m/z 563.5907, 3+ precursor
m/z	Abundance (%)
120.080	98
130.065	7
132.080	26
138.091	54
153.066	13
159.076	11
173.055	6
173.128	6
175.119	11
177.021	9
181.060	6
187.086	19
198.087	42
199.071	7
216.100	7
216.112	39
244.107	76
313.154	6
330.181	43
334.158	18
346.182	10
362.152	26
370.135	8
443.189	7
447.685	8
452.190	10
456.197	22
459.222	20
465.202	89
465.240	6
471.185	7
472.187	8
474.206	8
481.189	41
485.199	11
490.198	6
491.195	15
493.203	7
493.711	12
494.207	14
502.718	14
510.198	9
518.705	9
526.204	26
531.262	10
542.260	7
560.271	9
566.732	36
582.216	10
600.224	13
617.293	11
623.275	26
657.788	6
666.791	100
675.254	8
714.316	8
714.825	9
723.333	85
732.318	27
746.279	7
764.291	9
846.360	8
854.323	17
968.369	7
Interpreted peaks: y1 = 175.119, y3 = 346.182, y5 = 531.262, y9(2+) = 493.203, y10(2+) = 566.732, y11(2+) = 623.275, y12(2+) = 666.791, y13(2+) = 723.333, b2 = 244.107, y9-NH3 = 968.369, y12-H2O(2+) = 657.788, y13-NH3(2+) = 714.825, a2 = 216.112, imm F = 120.080
What it could be: {"GWLSLFSESENAGNR with a sodium ion in place of a proton (+21.982 Da); the site is not settled": "probable"}
From protein: Ammonia monooxygenase subunit B (amoB, A0A060HVN7) | Residues: 76-90 | Taxon: Nitrososphaera viennensis | Neutral mass: 1687.750 Da

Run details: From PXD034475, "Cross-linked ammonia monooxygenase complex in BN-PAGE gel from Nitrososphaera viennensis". The sample was prepared from Nitrososphaera viennensis EN76. Sample details: strain: EN76; material: membrane protein complex (ammonia monooxygenase band); treatment: DSSO cross-linking; medium: freshwater medium with ammonium chloride and pyruvate, continuous culture; extract: DDM membrane extract, BN-PAGE band 7. Protein cleavage by trypsin. Spectra were recorded on Q Exactive HF using HCD fragmentation.